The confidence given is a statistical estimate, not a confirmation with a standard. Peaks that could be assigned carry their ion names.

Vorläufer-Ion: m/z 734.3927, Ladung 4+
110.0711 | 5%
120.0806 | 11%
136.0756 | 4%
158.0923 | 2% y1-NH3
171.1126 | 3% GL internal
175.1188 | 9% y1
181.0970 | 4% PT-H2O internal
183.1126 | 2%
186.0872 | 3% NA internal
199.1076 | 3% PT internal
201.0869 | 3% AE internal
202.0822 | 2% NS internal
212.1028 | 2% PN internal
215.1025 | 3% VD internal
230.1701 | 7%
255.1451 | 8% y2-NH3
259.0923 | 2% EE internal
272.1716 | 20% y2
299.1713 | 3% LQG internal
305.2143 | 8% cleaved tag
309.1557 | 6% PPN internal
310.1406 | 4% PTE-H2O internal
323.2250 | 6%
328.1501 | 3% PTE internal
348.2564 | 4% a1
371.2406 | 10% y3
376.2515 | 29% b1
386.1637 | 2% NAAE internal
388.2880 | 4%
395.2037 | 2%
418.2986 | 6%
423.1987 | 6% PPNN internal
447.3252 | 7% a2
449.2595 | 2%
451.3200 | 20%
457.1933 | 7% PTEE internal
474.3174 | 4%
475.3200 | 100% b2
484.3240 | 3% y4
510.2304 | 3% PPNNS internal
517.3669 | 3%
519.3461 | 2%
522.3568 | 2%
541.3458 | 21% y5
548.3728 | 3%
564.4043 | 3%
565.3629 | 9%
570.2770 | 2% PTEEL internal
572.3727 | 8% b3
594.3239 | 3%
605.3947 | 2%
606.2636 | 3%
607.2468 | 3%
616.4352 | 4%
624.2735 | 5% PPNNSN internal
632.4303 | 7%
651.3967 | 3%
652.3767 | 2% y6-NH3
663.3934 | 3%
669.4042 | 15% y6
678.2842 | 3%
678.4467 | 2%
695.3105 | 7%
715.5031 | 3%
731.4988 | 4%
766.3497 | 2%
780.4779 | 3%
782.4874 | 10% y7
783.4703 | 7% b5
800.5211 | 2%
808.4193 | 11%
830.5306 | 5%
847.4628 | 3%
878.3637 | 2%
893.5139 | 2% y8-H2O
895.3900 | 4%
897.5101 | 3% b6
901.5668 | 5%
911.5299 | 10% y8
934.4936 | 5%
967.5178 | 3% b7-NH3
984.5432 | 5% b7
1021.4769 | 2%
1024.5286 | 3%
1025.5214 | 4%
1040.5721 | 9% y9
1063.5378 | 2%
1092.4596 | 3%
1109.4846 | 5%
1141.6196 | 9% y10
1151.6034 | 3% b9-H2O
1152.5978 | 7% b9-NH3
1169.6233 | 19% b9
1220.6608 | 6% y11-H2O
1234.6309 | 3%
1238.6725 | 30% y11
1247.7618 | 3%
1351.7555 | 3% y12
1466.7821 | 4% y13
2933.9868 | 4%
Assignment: [TMTpro]-AVPPNNSNAAEVDLPTEELQGLVPR
Confidence in the match: 99%
Mods: a TMTpro tag on the N-terminus
Elemental formula: C121[13C]7H209N33[15N]2O43
Mass error: -0.1 ppm
Explained intensity: 68%
Protein match: Coagulation factor XIII A chain (F13a1, Q8BH61)
Protein positions: 14-38

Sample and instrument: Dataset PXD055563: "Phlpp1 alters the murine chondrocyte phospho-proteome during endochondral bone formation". The sample was sourced from Mus musculus. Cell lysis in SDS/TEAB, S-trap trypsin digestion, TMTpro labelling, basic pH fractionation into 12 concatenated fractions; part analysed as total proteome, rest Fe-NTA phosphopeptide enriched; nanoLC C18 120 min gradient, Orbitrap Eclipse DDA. Experimental condition: material: chondrocytes; extract: total protein (unenriched); fraction: 07. Digestion protease: trypsin.